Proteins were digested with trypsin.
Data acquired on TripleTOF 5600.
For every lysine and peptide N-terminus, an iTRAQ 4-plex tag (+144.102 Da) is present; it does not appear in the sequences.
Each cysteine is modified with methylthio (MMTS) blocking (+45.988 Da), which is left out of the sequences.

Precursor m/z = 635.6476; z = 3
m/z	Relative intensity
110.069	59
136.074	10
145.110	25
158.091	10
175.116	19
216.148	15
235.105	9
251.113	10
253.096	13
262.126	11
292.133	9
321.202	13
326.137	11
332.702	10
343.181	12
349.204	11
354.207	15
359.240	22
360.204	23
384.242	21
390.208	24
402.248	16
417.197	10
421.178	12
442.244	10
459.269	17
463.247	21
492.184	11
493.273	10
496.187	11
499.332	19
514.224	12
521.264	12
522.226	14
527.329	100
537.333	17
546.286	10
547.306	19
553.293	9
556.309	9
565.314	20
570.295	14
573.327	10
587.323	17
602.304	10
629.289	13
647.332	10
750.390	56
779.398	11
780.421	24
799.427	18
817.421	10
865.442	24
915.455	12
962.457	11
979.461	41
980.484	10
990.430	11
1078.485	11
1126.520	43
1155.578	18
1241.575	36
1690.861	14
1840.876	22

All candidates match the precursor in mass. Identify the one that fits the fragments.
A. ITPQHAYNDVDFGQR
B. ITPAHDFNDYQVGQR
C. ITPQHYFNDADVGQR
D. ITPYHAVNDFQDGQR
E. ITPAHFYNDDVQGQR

B, which is ITPAHDFNDYQVGQR. Looking at matched b and y ions, we get 3 for A, 13 for B, 4 for C, 5 for D and 8 for E.

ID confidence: 99%
What each peak is:
imm(H)	110.069
imm(Y)	136.074
whole tag	145.110
y1-NH3	158.091
y1	175.116
int. HD	253.096
b5²⁺	332.702
b2	359.240
y3	360.204
b6²⁺	390.208
y4-NH3	442.244
y4	459.269
b4	527.329
y5-NH3	570.295
y5	587.323
y6	750.390
y8	979.461
y9	1126.520
b9	1155.578
y10	1241.575